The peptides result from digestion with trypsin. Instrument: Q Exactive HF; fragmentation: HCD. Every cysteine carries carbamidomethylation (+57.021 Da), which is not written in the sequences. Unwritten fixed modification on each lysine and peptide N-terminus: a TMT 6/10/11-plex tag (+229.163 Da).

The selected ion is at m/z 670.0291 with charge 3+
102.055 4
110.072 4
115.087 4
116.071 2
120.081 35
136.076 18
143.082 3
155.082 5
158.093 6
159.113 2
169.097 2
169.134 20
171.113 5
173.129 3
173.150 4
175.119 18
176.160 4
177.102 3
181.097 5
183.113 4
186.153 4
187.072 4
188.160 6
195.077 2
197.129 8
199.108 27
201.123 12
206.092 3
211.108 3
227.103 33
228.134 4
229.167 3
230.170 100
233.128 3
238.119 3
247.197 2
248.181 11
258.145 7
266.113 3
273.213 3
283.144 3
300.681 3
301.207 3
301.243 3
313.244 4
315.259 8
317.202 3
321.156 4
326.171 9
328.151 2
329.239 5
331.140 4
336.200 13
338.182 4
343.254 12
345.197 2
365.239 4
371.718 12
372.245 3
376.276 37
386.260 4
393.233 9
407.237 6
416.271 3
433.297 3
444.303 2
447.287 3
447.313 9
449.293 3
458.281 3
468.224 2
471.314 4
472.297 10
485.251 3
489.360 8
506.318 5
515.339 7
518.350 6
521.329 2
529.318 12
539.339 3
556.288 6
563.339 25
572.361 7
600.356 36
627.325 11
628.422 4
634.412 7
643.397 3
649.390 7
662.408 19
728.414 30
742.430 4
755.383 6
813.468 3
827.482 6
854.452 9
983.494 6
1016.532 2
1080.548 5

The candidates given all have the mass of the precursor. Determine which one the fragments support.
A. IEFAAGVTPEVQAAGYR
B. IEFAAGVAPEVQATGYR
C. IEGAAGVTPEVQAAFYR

IEGAAGVTPEVQAAFYR, choice C.

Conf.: 99%
Peaks accounted for:
102.055	imm(E)
120.081	imm(F)
136.076	imm(Y)
158.093	y1-NH3
175.119	y1
228.134	int AGV
230.170	cleaved tag
258.145	int GVT
315.259	a1
321.156	y2-NH3
326.171	int PEV
328.151	int TPE
338.182	y2
343.254	b1
444.303	a2
468.224	y3-NH3
472.297	b2
485.251	y3
529.318	b3
556.288	y4
572.361	a4
600.356	b4
627.325	y5
728.414	b6
755.383	y6
827.482	b7
854.452	y7
983.494	y8
1080.548	y9